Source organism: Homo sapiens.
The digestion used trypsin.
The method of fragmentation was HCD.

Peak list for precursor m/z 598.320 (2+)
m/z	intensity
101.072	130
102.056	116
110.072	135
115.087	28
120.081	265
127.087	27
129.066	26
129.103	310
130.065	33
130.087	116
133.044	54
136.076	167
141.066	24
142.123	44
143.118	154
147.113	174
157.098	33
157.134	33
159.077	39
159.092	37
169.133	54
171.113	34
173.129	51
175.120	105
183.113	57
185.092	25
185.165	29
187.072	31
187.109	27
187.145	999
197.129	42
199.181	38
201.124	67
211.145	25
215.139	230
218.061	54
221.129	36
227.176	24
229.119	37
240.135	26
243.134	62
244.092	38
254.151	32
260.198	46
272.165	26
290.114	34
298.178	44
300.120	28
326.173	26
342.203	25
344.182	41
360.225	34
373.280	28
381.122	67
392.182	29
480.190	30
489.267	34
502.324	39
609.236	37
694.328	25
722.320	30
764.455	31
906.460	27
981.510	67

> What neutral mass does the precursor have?
1194.625 Da [(m/z − 1.00728) × 2].

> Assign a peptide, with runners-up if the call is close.
TLGC(cam)YVEILK [99%]

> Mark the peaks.
187.145 [a2]; 129.103 [y1-H2O]; 215.139 [b2]; 147.113 [y1]; 136.076 [immonium Y]; 143.118 [LG-CO internal]; 102.056 [immonium E]; 130.087 [y1-NH3]; 201.124 [VE-CO internal]; 381.122 [GC(cam)Y internal]; 981.510 [y8]; 243.134 [EI internal]; 218.061 [GC(cam) internal]; 133.044 [immonium C(cam)]; 260.198 [y2]; 197.129 [b2-H2O]; 502.324 [y4]; 199.181 [IL-CO internal]; 229.119 [VE internal]; 171.113 [LG internal]; 254.151 [b3-H2O]; 764.455 [y6]; 480.190 [GC(cam)YV internal]; 392.182 [YVE internal]; 373.280 [y3]; 694.328 [b6]; 342.203 [VEI internal]; 227.176 [IL internal]

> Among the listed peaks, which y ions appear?
y1, y2, y3, y4, y6 and y8.